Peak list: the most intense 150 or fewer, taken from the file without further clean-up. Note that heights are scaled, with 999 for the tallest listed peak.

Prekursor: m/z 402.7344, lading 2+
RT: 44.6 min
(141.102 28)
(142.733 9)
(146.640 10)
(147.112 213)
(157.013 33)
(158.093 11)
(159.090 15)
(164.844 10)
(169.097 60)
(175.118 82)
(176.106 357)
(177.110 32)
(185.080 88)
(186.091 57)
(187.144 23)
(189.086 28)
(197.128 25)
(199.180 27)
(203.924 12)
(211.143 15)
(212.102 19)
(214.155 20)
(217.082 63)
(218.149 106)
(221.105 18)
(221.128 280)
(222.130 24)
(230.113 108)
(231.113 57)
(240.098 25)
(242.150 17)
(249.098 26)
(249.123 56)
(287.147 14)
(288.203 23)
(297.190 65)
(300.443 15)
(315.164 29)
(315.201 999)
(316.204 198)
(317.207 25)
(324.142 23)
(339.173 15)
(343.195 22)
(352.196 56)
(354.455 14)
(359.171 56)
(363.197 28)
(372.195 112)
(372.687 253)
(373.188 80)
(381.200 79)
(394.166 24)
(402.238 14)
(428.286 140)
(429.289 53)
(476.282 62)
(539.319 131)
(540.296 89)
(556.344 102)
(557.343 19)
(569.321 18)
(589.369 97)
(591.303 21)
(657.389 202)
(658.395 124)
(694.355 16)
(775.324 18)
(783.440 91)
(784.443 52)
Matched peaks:
147.112 y1 +K
218.149 y2 +A
315.201 y3 +P
428.286 y4 +I
556.344 y5 +Q
657.389 y6 +T
249.123 b2 +FT
297.190 y3-18
539.319 y5-17
231.113 b2-18
359.171 b3-18
221.128 a2
141.102 internal-PA-28
169.097 internal-PA
211.143 internal-IP
212.102 internal-TQ-18
214.155 internal-QI-28
230.113 internal-TQ
242.150 internal-QI
343.195 internal-TQI
222.130 a2+i
316.204 y3+i
317.207 y3+2i
429.289 y4+i
557.343 y5+i
658.395 y6+i
ID: FTQIPAK
Estimated confidence: 99%
Mods: none
Formula: C38H61N9O10
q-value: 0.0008
Protein: Calmodulin regulated spectrin-associated protein family, member 3 (Camsap3, A0A8I6AHT4)
Species: Rattus norvegicus
Residues whose order the peaks leave open: none

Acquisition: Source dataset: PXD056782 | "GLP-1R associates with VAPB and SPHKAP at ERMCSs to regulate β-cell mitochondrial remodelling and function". Species sampled: Rattus norvegicus. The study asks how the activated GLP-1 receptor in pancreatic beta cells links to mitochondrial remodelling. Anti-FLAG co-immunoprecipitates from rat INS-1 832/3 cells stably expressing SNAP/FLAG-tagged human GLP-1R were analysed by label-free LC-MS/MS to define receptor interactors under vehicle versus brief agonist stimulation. Enzymatic digestion was performed using trypsin. Fragment spectra were generated by HCD and measured on Q Exactive.